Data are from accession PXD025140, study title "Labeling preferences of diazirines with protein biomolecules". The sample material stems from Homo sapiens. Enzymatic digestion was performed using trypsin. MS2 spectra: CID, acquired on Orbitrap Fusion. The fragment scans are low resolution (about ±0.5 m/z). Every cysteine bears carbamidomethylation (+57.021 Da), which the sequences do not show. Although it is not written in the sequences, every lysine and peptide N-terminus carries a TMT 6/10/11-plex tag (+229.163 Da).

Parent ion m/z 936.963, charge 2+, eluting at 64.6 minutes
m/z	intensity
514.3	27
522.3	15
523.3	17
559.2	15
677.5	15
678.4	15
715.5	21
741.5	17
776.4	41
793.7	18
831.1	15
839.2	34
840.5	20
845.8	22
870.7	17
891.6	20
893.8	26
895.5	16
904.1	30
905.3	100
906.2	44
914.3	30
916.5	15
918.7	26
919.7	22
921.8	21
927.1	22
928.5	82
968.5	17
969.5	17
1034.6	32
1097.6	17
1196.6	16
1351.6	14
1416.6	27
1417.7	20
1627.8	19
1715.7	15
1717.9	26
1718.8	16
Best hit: GGLGYVEETSEFEAR
Confidence: 99%
Other possibilities: none close
Modified residues: only the fixed ones | Share of listed intensity explained: 26% | Backbone bonds with an ion: 8 of 14 | Protein match: Tyrosine-protein kinase BAZ1B (BAZ1B, Q9UIG0) | Species: Homo sapiens | Neutral mass: 1871.911 Da
Matched peaks:
m/z 514.3: b4
m/z 522.3: y4
m/z 677.5: b5
m/z 776.4: b6
m/z 968.5: y8
m/z 1034.6: b8
m/z 1097.6: y9
m/z 1196.6: y10
m/z 1351.6: b11
m/z 1416.6: y12
m/z 1417.7: y12 13C
m/z 1627.8: b13